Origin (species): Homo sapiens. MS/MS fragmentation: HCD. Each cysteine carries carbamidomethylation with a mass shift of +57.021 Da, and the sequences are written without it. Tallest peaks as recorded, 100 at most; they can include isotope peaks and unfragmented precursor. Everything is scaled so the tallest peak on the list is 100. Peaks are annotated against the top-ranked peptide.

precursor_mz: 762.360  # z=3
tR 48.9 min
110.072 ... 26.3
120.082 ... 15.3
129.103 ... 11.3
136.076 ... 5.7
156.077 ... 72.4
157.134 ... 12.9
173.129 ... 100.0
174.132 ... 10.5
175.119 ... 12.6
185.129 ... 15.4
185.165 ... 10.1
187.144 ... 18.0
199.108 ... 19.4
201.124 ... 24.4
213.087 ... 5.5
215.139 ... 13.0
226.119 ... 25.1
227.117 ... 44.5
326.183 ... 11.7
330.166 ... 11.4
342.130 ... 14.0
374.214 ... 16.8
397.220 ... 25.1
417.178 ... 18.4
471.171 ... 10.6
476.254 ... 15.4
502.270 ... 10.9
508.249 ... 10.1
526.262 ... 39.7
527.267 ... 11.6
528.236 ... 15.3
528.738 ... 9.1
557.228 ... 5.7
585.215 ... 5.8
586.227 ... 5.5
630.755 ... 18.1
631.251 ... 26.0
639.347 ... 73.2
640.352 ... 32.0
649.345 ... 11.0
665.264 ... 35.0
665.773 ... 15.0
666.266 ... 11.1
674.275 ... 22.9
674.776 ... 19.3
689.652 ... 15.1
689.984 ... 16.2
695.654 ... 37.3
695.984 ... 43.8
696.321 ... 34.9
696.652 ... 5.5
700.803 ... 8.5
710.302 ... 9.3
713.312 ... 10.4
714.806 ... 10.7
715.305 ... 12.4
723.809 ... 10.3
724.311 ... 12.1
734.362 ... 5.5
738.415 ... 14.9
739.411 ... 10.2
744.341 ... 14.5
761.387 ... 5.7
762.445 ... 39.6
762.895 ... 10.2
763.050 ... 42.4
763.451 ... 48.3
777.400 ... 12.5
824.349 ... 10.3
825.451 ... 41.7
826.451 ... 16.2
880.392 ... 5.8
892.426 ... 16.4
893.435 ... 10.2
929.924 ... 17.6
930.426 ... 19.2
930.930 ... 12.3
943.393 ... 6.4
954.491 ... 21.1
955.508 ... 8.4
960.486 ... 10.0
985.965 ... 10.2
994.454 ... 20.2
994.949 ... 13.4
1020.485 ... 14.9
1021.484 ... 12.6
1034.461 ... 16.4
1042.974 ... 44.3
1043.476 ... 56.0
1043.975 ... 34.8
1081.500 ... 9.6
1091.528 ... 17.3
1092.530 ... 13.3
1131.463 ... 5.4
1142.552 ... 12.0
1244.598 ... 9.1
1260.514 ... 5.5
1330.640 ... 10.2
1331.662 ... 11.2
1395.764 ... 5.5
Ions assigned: a2 (173.129), y6 (639.347), y1 (156.077), y19++ isotope (1043.476), y2 (227.117), y19++ (1042.974), y19+++ isotope (695.984), y8 (825.451), y5 (526.262), y19+++ (695.654), y19+++ 2nd isotope (696.321), y19++ 2nd isotope (1043.975), y6 isotope (640.352), Imm-H (110.072), y4 (397.220), b2 (201.124), y9 (954.491), y18++ (994.454), y17++ isotope (930.426), y17++ (929.924), y19-NH3++ (1034.461), y8 isotope (826.451), y7 (738.415), PED internal (342.130), y18++ isotope (994.949), y17++ 2nd isotope (930.930), y11 (1142.552), y3 (326.183), y5 isotope (527.267), PEDE internal (471.171), a2 isotope (174.132), PEDENK internal (713.312), y5-H2O (508.249), PEDEN internal (585.215), y19+++ 3rd isotope (696.652)
Potential peptides:
  SLPEDENKETGMESVIEAVAH 99%
Modifications: none | Formula: C95H153N25O38S | Explained intensity: 52% | Cleavages seen: 13 of 20 | From protein: E3 ubiquitin-protein ligase UBR2 (UBR2, Q8IWV8) | Taxon: Homo sapiens | Measured neutral mass: 2284.058 Da